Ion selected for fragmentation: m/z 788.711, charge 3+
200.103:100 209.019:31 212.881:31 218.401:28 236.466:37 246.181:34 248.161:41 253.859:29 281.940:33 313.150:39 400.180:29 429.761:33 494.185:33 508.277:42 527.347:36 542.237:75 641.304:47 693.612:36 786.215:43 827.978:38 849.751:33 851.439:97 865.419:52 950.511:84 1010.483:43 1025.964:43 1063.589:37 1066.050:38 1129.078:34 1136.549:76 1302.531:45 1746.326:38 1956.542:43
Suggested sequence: AFHADVPLVLMNSFNTDEDTK [very likely, 90%]
Modified residues: none
Formula: C104H158N26O35S
Theoretical neutral mass: 2363.1104 Da
Matched intensity: 26%
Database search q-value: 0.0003
Source protein: UTP--glucose-1-phosphate uridylyltransferase (UGP2, A0A671WT44)
Residues: 150-170
Organism: Sparus aurata
Measured neutral mass: 2363.111 Da
Interpreted peaks: y2 248.16; b5 542.24; b6 641.30; b8 851.44; b9 950.51; b10 1063.59

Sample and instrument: Taxonomy: Sparus aurata. Conditions of this sample: material: liver; trial: hypoxia; time: 48 h. Digestion was done with trypsin. Instrument: Q Exactive.